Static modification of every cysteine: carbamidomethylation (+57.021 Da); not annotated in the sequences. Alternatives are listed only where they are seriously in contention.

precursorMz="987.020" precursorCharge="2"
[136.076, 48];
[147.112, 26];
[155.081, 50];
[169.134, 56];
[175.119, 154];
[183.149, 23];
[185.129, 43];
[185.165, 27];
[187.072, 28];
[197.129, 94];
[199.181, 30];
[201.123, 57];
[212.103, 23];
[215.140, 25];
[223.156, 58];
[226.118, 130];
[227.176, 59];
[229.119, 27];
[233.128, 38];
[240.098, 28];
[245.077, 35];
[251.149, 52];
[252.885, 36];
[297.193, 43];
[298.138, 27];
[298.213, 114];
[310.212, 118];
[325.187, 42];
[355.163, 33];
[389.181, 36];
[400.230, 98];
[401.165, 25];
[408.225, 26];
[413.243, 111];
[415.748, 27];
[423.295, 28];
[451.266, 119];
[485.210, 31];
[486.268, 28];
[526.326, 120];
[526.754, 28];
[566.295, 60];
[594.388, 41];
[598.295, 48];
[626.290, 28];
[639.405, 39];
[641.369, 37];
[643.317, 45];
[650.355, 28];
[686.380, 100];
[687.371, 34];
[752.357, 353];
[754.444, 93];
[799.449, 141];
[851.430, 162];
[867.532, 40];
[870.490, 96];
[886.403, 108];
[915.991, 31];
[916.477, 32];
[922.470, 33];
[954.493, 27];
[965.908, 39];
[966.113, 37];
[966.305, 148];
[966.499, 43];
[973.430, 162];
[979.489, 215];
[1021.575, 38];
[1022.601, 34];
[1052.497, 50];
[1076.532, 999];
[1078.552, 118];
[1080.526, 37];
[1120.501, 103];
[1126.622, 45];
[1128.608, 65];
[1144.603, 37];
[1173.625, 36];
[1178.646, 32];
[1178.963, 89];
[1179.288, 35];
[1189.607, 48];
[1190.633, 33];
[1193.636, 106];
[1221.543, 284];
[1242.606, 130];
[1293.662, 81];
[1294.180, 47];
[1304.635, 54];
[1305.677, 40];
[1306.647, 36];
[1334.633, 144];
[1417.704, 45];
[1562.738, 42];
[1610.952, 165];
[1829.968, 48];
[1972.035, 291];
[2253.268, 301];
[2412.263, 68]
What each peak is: y1 +R (175.119) | y3 +PQ (400.230) | y5 +NE (643.317) | y8 +GAD (886.403) | y9 +S (973.430) | y10 +F (1120.501) | y11 +T (1221.543) | y12 +L (1334.633) | y14 +DI (1562.738) | b2 +LL (227.176) | b3 +A (298.213) | b5 +LD (526.326) | b6 +I (639.405) | y5-NH3 (626.290) | a2 (199.181)
Best candidate: LLALDILTFSGADNEPQR, probability 0.99
PTMs: none
Formula: C87H141N23O29
Intensity explained: 19%
Cleavages seen: 12 of 17
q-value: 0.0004
Protein: U5 small nuclear ribonucleoprotein 200 kDa helicase (NEMVEDRAFT_v1g158557, A7RH22)
Position in protein: 1571-1588
Protein's organism: Nematostella vectensis
Observed mass: 1972.025 Da
Residues the ladder does not order: G11-D13, N14-E15, P16-Q17

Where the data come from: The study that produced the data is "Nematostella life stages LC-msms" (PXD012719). Taxonomy: Nematostella vectensis. The digestion used trypsin. Note that the instrument was Q Exactive. Fragment peaks have been charge-reduced to 1+ wherever their charge could be determined.